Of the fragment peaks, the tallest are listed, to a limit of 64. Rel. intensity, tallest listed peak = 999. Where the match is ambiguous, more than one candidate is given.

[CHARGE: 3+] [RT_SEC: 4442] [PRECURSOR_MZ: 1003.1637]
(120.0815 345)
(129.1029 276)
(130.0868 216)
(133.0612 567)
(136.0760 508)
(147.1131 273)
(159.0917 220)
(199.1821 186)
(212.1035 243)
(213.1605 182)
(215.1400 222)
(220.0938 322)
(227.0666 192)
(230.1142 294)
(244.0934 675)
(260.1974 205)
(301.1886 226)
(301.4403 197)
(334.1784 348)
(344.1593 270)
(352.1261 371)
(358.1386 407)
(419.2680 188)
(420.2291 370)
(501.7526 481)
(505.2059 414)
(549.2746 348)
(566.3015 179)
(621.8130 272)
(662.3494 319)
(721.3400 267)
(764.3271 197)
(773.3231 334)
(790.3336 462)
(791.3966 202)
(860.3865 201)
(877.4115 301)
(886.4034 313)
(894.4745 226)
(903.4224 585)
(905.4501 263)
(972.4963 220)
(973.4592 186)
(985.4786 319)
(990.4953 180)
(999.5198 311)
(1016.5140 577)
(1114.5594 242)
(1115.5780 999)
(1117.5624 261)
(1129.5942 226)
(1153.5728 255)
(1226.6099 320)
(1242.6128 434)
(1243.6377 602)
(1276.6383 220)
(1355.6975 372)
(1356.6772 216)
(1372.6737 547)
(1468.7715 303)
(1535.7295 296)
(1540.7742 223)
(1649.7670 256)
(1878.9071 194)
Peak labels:
mz,ion
120.0815,Imm-F
129.1029,y1-H2O
130.0868,y1-NH3
136.0760,Imm-Y
147.1131,y1
212.1035,PN internal
215.1400,IT internal
227.0666,b2-NH3
230.1142,TQ internal
244.0934,b2
260.1974,y2
344.1593,TQN internal
358.1386,b3
420.2291,y3
501.7526,y8++
505.2059,b4
549.2746,y4
662.3494,y5
773.3231,b7-NH3
790.3336,b7
791.3966,y6
886.4034,b8-NH3
903.4224,b8
905.4501,y7
985.4786,y8-NH3
1016.5140,b9
1115.5780,y9
1129.5942,b10
1226.6099,y10-NH3
1243.6377,y10
1372.6737,y11
1535.7295,y12
1649.7670,y13
1878.9071,y15
Peptide: DQNFDGIILITQNYEQLPNELEC[Carbamidomethyl]LK
Match confidence: 99%
Mods: carbamidomethylation on C23
Theoretical neutral mass: 3006.4645 Da
Precursor error: +1.6 ppm
Intensity explained: 61%
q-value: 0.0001
Protein: Uncharacterized protein LOC767682 (sb:cb283, Q08CQ0)
Residues: 16-40
Observed mass: 3006.469 Da
Order not shown by the fragments: D1-Q2, D5-I7, T11-Q12

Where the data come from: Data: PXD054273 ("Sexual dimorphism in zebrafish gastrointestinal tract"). Organism(s): Danio rerio. The peptides come from proteins digested with trypsin. The peptide ions were fragmented by HCD; the mass spectrometer was Q Exactive HF.